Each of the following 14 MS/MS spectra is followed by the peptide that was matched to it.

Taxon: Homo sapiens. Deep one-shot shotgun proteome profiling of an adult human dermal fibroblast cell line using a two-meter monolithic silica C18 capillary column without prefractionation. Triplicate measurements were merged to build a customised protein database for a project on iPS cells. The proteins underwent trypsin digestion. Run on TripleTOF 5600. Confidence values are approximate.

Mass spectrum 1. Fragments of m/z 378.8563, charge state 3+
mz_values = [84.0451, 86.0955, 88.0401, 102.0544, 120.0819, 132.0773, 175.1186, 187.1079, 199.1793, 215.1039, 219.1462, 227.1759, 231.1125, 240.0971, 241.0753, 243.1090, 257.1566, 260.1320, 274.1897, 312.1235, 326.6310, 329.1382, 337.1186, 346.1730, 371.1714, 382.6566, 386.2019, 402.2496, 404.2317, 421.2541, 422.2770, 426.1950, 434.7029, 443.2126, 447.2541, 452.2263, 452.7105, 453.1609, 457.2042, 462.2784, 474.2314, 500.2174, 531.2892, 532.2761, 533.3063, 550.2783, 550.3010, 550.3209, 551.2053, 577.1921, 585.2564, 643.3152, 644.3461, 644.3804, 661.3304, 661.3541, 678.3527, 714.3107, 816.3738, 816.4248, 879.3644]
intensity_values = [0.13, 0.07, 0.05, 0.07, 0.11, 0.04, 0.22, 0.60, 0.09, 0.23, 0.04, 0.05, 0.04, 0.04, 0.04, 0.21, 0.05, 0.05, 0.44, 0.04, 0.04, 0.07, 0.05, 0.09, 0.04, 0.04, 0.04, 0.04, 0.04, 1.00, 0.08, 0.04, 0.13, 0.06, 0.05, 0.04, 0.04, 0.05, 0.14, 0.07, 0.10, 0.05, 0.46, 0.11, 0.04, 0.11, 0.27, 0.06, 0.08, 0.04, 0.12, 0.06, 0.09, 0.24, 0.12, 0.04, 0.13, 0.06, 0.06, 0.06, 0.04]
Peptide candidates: {"DVNQQEFVR": "secure, 99%"}
Protein's organism: Homo sapiens
Assigned peaks: [(84.0451, "imm E-H2O"), (88.0401, "a1"), (102.0544, "imm E"), (120.0819, "imm F"), (175.1186, "y1"), (187.1079, "a2"), (215.1039, "b2"), (243.1090, "int NQ"), (257.1566, "y2-NH3"), (274.1897, "y2"), (312.1235, "b3-NH3"), (404.2317, "y3-NH3"), (421.2541, "y3"), (452.2263, "y7-NH3^2+"), (457.2042, "b4"), (550.3010, "y4"), (585.2564, "b5"), (661.3304, "y5-NH3"), (678.3527, "y5"), (714.3107, "b6")]

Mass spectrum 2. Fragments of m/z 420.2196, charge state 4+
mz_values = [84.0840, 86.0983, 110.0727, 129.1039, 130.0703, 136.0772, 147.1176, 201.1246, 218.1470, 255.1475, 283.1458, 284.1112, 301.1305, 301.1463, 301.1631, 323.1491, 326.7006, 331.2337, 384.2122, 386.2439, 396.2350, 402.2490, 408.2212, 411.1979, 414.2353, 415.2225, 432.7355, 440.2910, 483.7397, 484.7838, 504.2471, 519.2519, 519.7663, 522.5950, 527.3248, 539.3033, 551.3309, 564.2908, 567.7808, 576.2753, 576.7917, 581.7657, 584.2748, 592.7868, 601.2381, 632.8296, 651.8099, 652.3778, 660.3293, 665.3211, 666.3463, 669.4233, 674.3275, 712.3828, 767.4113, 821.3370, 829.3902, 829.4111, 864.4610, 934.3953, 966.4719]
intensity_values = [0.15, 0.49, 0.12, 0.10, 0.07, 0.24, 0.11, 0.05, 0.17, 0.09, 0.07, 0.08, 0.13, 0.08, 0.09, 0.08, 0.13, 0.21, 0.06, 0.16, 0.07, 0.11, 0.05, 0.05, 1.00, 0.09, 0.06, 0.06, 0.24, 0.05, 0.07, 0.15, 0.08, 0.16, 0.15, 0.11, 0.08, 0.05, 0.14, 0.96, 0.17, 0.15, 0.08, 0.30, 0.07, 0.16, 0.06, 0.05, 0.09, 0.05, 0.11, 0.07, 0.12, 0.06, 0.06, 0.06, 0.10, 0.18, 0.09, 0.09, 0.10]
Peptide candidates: {"KGDLLNAHYDGYLAK": "secure, 99%"}
Protein's organism: Homo sapiens
Assigned peaks: [(86.0983, "imm L/I"), (110.0727, "imm H"), (129.1039, "y1-H2O"), (136.0772, "imm Y"), (201.1246, "y2-NH3"), (218.1470, "y2"), (301.1305, "int HY"), (301.1463, "b3"), (323.1491, "int NAH"), (331.2337, "y3"), (414.2353, "b4"), (483.7397, "y8^2+"), (519.2519, "y9^2+"), (527.3248, "b5"), (576.2753, "y10^2+"), (584.2748, "b11-NH3^2+"), (592.7868, "b11^2+"), (632.8296, "y11^2+"), (665.3211, "b12-H2O^2+"), (666.3463, "y6"), (674.3275, "b12^2+"), (829.4111, "y7"), (966.4719, "y8")]

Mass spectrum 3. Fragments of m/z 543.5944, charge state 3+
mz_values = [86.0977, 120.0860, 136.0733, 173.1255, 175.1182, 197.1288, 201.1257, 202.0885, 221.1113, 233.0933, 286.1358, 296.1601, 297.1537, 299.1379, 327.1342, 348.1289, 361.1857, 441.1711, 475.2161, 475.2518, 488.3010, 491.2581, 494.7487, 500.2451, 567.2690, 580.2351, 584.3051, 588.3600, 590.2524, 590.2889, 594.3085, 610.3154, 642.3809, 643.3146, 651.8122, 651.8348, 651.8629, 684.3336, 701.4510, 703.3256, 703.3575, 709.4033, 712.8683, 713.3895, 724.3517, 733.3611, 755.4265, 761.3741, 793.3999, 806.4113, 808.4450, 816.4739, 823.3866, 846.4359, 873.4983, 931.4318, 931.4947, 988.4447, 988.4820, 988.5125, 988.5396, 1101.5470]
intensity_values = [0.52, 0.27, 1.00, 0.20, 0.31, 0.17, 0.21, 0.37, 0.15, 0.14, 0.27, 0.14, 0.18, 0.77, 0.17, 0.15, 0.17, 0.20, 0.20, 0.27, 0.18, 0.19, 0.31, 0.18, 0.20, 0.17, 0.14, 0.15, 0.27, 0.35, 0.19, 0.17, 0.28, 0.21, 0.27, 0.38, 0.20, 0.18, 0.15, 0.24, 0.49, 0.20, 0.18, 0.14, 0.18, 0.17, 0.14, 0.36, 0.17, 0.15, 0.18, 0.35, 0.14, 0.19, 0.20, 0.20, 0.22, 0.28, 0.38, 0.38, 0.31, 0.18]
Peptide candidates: {"YYNSIGDIIDHYR": "secure, 99%"}
Protein's organism: Homo sapiens
Assigned peaks: [(86.0977, "imm L/I"), (136.0733, "imm Y"), (175.1182, "y1"), (299.1379, "a2"), (327.1342, "b2"), (441.1711, "b3"), (494.7487, "y8^2+"), (643.3146, "y11-NH3^2+"), (651.8348, "y11^2+"), (703.3575, "y5"), (724.3517, "y12-H2O^2+"), (733.3611, "y12^2+"), (988.4820, "y8"), (1101.5470, "y9")]

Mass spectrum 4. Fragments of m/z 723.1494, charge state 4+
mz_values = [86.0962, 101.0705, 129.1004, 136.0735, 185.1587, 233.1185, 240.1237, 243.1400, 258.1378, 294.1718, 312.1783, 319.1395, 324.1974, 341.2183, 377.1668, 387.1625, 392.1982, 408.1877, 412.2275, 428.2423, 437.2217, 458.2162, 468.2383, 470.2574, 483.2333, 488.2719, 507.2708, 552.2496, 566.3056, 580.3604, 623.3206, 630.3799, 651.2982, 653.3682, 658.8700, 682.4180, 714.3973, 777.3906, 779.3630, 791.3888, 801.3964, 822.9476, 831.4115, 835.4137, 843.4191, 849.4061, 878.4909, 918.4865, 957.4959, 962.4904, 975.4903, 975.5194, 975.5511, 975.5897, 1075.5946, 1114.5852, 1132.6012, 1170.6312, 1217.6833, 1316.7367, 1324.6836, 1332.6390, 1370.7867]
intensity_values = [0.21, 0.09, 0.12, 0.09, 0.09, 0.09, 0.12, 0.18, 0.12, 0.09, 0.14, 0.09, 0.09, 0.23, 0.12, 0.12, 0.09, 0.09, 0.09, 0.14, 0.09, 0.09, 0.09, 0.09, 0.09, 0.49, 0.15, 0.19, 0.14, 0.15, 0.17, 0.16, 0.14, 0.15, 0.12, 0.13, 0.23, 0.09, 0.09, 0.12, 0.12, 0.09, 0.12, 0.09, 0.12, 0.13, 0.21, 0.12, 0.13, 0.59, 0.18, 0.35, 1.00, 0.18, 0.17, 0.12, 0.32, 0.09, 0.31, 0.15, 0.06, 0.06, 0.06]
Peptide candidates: {"VSGPYFPTLLGLSLQVLEPPQHGALQK": "probable, 90%"}
Protein's organism: Homo sapiens
Assigned peaks: [(86.0962, "imm L/I"), (101.0705, "imm Q"), (136.0735, "imm Y"), (341.2183, "int LQV"), (470.2574, "int QVLE"), (488.2719, "y9^2+"), (653.3682, "y6"), (658.8700, "y12^2+"), (714.3973, "y13-NH3^2+"), (822.9476, "y15^2+"), (831.4115, "b8-H2O"), (849.4061, "b8"), (878.4909, "y8"), (962.4904, "b9"), (975.5511, "y9"), (1075.5946, "b10"), (1114.5852, "b11-H2O"), (1132.6012, "b11"), (1217.6833, "y11"), (1316.7367, "y12")]

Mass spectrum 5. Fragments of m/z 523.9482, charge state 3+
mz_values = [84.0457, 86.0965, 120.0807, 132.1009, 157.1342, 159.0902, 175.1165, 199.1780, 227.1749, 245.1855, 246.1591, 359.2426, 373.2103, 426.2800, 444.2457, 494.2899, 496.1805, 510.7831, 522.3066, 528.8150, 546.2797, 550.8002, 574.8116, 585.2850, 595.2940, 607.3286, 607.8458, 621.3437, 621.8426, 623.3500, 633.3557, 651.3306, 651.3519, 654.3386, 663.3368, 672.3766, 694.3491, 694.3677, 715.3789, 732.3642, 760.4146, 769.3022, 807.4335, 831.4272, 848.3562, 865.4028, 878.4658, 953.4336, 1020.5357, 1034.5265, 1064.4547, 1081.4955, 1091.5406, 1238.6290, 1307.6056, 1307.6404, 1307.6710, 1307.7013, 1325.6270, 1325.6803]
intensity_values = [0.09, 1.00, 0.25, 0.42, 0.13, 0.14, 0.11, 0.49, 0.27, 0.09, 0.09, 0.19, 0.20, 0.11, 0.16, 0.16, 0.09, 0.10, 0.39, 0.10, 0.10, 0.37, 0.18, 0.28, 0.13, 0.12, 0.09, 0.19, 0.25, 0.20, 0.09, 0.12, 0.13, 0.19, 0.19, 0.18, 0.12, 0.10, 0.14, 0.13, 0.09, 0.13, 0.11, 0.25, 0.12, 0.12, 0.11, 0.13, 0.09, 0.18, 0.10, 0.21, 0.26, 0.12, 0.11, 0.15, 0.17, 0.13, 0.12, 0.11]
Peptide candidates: {"LIQAIDHNEGFSLI": "probable, 90%"}
Protein's organism: Homo sapiens
Assigned peaks: [(84.0457, "imm E-H2O"), (86.0965, "imm L/I"), (120.0807, "imm F"), (132.1009, "y1"), (199.1780, "a2"), (227.1749, "b2"), (245.1855, "y2"), (444.2457, "b8-H2O^2+"), (496.1805, "int DHNE"), (546.2797, "b10^2+"), (663.3368, "b12^2+"), (1034.5265, "b9"), (1091.5406, "b10"), (1238.6290, "b11"), (1307.6404, "b12-H2O"), (1325.6270, "b12")]

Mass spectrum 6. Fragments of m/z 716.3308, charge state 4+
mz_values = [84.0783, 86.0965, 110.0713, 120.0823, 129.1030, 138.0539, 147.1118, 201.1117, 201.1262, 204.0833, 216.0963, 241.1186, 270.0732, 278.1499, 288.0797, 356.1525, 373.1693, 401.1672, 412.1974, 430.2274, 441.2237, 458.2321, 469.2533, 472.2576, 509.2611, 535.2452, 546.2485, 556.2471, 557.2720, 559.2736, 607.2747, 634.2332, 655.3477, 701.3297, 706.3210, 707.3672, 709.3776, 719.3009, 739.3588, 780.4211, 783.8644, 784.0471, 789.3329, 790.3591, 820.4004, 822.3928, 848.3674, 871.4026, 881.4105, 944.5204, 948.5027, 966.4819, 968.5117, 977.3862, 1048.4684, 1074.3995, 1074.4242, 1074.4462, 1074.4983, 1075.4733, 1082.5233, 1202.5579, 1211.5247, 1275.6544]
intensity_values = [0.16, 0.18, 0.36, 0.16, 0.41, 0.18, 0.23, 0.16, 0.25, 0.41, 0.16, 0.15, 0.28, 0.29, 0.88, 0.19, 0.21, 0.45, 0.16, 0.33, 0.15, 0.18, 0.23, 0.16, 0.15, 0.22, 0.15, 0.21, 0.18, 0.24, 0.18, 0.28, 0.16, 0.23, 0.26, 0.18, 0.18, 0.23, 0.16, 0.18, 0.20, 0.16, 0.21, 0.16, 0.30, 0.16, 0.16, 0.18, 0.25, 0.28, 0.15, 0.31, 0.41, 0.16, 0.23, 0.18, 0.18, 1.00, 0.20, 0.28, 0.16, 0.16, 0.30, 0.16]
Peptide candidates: {"DGDLIATKEEFTAFLHPEEYDYMK": "probable, 90%"}
Protein's organism: Homo sapiens
Assigned peaks: [(86.0965, "imm L/I"), (110.0713, "imm H"), (120.0823, "imm F"), (129.1030, "y1-H2O"), (147.1118, "y1"), (270.0732, "b3-H2O"), (278.1499, "y2"), (288.0797, "b3"), (373.1693, "a4"), (401.1672, "b4"), (430.2274, "int ATKE"), (441.2237, "y3"), (469.2533, "int AFLH"), (556.2471, "y4"), (634.2332, "int PEEYD"), (719.3009, "y5"), (977.3862, "y7"), (1074.4462, "y8"), (1202.5579, "b11-NH3"), (1211.5247, "y9")]

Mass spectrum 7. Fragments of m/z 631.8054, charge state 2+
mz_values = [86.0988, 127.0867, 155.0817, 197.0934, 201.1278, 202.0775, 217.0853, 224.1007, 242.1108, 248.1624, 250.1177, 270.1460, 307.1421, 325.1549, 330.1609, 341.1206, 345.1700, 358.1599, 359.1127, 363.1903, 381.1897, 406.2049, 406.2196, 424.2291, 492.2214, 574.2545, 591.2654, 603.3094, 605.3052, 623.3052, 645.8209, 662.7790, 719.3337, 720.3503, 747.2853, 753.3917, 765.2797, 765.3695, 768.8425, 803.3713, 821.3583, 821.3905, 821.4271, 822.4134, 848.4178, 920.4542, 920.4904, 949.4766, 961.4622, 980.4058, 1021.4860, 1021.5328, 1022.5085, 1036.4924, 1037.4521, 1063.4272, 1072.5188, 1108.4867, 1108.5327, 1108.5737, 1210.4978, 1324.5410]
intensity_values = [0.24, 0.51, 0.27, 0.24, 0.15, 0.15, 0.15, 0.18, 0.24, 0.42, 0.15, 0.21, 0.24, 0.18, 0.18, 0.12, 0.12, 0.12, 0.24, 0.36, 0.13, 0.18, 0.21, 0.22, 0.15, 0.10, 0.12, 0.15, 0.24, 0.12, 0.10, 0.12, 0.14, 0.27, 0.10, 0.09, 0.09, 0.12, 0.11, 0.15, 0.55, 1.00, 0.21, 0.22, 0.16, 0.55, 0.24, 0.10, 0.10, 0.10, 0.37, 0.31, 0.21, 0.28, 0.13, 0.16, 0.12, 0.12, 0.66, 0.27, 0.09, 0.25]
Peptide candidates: {"GPSTVTDLEDTK": "secure, 99%"}
Protein's organism: Homo sapiens
Assigned peaks: [(86.0988, "imm L/I"), (127.0867, "a2"), (155.0817, "b2"), (224.1007, "b3-H2O"), (242.1108, "b3"), (248.1624, "y2"), (325.1549, "b4-H2O"), (345.1700, "y3-H2O"), (358.1599, "int DLE"), (363.1903, "y3"), (492.2214, "y4"), (603.3094, "y11^2+"), (605.3052, "y5"), (623.3052, "precursor-NH3^2+"), (720.3503, "y6"), (753.3917, "b8-H2O"), (803.3713, "y7-H2O"), (821.3905, "y7"), (920.4542, "y8"), (1021.4860, "y9"), (1108.5327, "y10")]

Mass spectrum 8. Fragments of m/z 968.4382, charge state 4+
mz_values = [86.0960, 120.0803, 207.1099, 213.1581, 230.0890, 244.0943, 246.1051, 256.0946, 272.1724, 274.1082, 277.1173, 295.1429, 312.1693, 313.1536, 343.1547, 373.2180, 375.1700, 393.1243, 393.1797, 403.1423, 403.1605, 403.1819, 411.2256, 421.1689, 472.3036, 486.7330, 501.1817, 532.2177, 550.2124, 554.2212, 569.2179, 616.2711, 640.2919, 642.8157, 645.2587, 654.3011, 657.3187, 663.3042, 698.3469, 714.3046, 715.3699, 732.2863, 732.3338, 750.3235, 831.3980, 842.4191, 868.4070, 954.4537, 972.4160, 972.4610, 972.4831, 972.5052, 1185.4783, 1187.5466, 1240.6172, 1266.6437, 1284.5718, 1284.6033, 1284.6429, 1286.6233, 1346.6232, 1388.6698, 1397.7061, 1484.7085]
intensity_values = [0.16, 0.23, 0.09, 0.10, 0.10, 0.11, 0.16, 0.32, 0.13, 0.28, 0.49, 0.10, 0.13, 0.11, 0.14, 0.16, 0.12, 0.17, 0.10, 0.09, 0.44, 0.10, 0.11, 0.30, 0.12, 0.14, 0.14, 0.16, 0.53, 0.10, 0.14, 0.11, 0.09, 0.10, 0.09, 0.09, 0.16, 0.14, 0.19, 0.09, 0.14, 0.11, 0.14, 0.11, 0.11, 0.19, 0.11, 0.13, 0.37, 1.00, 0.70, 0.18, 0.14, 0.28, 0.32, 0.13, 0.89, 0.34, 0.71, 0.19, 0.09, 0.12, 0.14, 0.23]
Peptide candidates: {"[Acetyl]-SGSFELSVQDLNDLLSDGSGC[Carbamidomethyl]YSLPSQPC[Carbamidomethyl]NEVTPR": "probable, 90%"}
Protein's organism: Homo sapiens
Assigned peaks: [(86.0960, "imm L/I"), (120.0803, "imm F"), (244.0943, "int QD"), (246.1051, "a3"), (256.0946, "b3-H2O"), (272.1724, "y2"), (274.1082, "b3"), (277.1173, "int FE"), (295.1429, "int PSQ-H2O"), (313.1536, "int PSQ"), (373.2180, "y3"), (393.1797, "a4"), (403.1605, "b4-H2O"), (421.1689, "b4"), (486.7330, "y8^2+"), (550.2124, "b5"), (642.8157, "y11^2+"), (663.3042, "b6"), (698.3469, "y6-NH3"), (715.3699, "y6"), (732.3338, "b7-H2O"), (750.3235, "b7"), (831.3980, "b8-H2O"), (954.4537, "y8-H2O"), (972.4610, "y8"), (1187.5466, "y10"), (1284.6033, "y11"), (1397.7061, "y12"), (1484.7085, "y13")]

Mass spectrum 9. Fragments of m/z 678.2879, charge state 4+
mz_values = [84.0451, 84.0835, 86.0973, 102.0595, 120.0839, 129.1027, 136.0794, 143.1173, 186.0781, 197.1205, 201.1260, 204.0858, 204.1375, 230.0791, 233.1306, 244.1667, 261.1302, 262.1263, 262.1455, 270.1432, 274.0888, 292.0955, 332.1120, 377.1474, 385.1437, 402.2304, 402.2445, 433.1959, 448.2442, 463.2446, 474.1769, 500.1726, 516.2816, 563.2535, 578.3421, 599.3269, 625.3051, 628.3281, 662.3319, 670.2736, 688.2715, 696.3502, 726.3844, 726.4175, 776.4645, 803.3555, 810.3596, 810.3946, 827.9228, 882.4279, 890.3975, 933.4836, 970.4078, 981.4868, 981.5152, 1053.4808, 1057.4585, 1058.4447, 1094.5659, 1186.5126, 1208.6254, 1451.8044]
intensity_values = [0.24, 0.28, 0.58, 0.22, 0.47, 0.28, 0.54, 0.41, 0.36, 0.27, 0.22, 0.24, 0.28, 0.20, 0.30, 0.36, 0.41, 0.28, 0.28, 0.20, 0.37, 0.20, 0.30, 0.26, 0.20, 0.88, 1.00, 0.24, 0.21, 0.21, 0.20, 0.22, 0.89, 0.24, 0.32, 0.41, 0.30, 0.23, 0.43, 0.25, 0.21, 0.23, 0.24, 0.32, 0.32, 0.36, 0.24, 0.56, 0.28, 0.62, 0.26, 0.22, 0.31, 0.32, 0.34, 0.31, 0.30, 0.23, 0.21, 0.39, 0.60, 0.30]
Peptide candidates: {"GIDSEDAYPYVGQEESC[Carbamidomethyl]MYNPTGK": "probable, 90%"}
Protein's organism: Homo sapiens
Assigned peaks: [(84.0451, "imm E-H2O"), (86.0973, "imm L/I"), (129.1027, "y1-H2O"), (136.0794, "imm Y"), (143.1173, "a2"), (204.1375, "y2"), (332.1120, "int DSE"), (402.2304, "y4"), (516.2816, "y5"), (662.3319, "y6-NH3"), (670.2736, "b7-H2O"), (688.2715, "b7"), (810.3946, "y7"), (970.4078, "y8"), (1057.4585, "y9"), (1186.5126, "y10")]

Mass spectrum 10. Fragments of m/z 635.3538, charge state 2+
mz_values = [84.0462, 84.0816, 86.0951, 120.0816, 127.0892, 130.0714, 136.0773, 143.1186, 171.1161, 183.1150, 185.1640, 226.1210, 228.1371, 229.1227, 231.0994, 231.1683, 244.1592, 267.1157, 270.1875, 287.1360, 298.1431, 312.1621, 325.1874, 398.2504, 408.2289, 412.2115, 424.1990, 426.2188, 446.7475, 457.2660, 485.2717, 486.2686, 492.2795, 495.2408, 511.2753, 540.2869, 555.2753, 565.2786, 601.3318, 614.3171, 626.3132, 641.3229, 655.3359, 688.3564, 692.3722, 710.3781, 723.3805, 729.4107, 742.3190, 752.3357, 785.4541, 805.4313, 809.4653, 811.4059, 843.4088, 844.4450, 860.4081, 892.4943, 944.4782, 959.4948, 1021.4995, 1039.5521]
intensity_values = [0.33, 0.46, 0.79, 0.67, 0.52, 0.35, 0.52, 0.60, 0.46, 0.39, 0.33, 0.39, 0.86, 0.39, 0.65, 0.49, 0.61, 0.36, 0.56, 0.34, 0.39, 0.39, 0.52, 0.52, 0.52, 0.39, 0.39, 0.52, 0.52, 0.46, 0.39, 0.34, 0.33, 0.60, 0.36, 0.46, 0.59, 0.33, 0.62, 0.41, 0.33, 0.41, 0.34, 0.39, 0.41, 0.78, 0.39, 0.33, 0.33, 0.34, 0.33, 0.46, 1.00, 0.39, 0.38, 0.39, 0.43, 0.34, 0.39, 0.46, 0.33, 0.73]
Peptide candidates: {"AVVQSPQVTEVL": "probable, 90%"}
Protein's organism: Homo sapiens
Assigned peaks: [(84.0462, "imm E-H2O"), (86.0951, "imm L/I"), (143.1186, "a2"), (171.1161, "b2"), (231.1683, "y2"), (270.1875, "b3"), (325.1874, "int PQV"), (398.2504, "b4"), (485.2717, "b5"), (692.3722, "b7-H2O"), (710.3781, "b7"), (785.4541, "y7"), (809.4653, "b8"), (892.4943, "b9-H2O"), (1039.5521, "b10")]

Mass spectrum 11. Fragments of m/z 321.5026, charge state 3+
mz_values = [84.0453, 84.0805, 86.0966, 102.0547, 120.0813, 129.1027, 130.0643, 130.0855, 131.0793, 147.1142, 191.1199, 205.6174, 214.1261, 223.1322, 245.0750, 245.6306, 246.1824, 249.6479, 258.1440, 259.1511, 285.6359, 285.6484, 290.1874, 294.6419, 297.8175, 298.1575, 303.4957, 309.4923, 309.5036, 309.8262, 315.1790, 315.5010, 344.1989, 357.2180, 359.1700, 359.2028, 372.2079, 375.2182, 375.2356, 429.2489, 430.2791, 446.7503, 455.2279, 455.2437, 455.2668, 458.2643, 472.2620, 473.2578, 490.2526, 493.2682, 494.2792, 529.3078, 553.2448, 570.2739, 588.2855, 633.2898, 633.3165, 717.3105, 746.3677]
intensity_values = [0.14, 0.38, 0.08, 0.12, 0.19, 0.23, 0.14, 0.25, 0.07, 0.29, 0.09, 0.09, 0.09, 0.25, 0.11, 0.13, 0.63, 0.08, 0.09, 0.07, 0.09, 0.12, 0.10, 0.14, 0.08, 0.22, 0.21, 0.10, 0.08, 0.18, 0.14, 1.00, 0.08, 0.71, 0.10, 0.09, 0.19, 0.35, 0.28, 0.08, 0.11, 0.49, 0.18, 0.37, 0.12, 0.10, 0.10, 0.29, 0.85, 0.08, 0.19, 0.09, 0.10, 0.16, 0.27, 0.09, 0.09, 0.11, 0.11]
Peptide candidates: {"KWGTDEVK": "secure, 99%"}
Protein's organism: Homo sapiens
Assigned peaks: [(84.0453, "imm E-H2O"), (84.0805, "imm K-NH3"), (102.0547, "imm E"), (129.1027, "y1-H2O"), (130.0855, "y1-NH3"), (147.1142, "y1"), (245.6306, "y4^2+"), (246.1824, "y2"), (285.6359, "b5-H2O^2+"), (294.6419, "b5^2+"), (298.1575, "b2-NH3"), (315.1790, "b2"), (315.5010, "precursor-H2O^3+"), (357.2180, "y3-H2O"), (359.1700, "b6^2+"), (372.2079, "b3"), (375.2182, "y3"), (455.2437, "b4-H2O"), (473.2578, "b4"), (490.2526, "y4"), (570.2739, "b5-H2O"), (588.2855, "b5"), (717.3105, "b6")]

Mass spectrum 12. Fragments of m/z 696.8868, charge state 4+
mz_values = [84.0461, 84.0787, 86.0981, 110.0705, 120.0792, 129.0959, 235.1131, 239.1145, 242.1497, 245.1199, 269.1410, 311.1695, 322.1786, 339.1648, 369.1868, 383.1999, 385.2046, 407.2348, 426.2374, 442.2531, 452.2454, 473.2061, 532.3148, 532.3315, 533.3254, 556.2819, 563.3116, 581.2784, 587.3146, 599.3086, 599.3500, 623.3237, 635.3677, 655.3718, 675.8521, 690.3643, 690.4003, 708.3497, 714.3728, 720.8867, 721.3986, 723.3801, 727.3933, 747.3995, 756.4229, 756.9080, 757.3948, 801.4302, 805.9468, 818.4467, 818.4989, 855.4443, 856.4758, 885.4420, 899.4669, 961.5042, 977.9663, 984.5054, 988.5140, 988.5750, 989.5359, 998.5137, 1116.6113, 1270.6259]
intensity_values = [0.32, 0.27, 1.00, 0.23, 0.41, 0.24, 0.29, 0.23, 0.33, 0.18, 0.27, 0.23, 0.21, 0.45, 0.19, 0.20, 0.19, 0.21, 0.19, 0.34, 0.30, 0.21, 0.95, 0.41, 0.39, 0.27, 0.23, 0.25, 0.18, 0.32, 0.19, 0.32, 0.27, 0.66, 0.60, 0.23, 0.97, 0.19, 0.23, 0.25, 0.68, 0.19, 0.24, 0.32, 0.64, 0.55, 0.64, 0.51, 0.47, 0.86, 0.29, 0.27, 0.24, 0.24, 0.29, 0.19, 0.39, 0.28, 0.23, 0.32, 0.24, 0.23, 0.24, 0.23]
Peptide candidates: {"KLYELNNLHALMAVVSGLQSAPIFR": "probable, 90%"}
Protein's organism: Homo sapiens
Assigned peaks: [(84.0461, "imm E-H2O"), (86.0981, "imm L/I"), (110.0705, "imm H"), (120.0792, "imm F"), (532.3315, "y4"), (563.3116, "b9^2+"), (655.3718, "b11^2+"), (690.4003, "y6"), (720.8867, "b12^2+"), (747.3995, "b13-H2O^2+"), (756.4229, "b13^2+"), (801.4302, "y7-NH3"), (805.9468, "b14^2+"), (818.4467, "y7"), (988.5750, "y9")]

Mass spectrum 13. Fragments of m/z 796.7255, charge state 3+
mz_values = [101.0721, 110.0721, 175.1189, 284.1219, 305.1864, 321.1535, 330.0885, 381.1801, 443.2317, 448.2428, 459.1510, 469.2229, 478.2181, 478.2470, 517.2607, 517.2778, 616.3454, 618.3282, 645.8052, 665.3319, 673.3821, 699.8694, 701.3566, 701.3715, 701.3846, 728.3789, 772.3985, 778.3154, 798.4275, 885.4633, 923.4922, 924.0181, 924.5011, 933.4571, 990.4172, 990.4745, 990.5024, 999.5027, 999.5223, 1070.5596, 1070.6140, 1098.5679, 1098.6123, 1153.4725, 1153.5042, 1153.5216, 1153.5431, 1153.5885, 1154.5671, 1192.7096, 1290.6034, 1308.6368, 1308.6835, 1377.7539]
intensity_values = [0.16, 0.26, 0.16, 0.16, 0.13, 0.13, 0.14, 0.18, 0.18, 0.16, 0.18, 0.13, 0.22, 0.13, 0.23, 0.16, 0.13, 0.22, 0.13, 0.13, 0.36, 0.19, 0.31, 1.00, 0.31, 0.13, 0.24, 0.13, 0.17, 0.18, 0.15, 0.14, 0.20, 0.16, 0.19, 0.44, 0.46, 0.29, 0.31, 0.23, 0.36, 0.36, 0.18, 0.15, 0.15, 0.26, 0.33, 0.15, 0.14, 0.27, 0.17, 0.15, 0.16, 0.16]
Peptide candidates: {"SRDALTQINVHYGGVQNLC[Carbamidomethyl]SR": "probable, 90%"}
Protein's organism: Homo sapiens
Assigned peaks: [(101.0721, "imm Q"), (110.0721, "imm H"), (175.1189, "y1"), (517.2607, "y4-H2O"), (618.3282, "b11^2+"), (645.8052, "y11^2+"), (772.3985, "b7"), (933.4571, "y8"), (990.4745, "y9"), (999.5223, "b9"), (1153.5431, "y10"), (1290.6034, "y11")]

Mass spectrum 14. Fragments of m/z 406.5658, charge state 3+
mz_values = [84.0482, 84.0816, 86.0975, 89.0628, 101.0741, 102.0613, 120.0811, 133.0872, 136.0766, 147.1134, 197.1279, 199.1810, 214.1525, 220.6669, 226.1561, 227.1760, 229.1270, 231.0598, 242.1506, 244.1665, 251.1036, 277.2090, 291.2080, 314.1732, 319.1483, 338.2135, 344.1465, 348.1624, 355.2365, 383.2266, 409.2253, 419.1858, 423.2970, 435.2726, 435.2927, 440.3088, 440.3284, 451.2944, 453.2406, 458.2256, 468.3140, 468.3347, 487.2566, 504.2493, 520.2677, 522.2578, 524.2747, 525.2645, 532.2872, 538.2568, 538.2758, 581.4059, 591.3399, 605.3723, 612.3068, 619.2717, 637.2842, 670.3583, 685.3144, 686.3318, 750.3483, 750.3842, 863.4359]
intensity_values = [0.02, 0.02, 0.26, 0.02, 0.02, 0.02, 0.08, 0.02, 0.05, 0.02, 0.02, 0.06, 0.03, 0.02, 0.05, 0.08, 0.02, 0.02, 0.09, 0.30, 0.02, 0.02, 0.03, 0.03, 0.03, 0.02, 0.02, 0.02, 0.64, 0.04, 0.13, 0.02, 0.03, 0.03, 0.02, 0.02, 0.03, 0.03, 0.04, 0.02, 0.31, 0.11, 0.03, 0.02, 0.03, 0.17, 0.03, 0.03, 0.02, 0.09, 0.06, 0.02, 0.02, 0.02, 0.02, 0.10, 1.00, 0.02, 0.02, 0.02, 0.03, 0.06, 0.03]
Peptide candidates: {"IIQLLDDYPK": "secure, 99%"}
Assigned peaks: [(84.0816, "imm K-NH3"), (86.0975, "imm L/I"), (136.0766, "imm Y"), (147.1134, "y1"), (199.1810, "a2"), (226.1561, "y2-H2O"), (227.1760, "b2"), (231.0598, "int DD"), (242.1506, "int IQ"), (244.1665, "y2"), (319.1483, "y5^2+"), (338.2135, "b3-NH3"), (344.1465, "int LDD"), (355.2365, "b3"), (440.3284, "a4"), (451.2944, "b4-NH3"), (468.3140, "b4"), (487.2566, "y8-H2O^2+"), (504.2493, "y4-H2O"), (522.2578, "y4"), (581.4059, "b5"), (619.2717, "y5-H2O"), (637.2842, "y5")]